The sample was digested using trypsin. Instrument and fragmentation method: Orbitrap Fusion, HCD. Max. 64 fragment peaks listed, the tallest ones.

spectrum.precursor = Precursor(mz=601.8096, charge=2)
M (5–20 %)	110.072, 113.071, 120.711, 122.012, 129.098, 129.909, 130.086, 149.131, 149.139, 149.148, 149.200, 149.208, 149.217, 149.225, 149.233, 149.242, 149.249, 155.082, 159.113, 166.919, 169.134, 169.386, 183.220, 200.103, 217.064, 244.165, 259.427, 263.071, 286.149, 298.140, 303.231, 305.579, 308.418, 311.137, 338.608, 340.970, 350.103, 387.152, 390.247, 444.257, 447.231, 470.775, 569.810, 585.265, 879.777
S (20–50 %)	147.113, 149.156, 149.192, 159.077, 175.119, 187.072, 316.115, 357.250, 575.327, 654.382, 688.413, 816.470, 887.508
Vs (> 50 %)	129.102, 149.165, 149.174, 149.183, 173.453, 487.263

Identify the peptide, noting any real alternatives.
DAEAQINASRK 0.99

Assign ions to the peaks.
y1-H2O+ = 129.10; y5+ = 575.33; b3+ = 316.12; y7+ = 816.47; y6+ = 688.41; y8+ = 887.51; b2+ = 187.07; a2+ = 159.08; y1+ = 147.11; b4+ = 387.15; y1-NH3+ = 130.09; y8++ = 444.26; y3+ = 390.25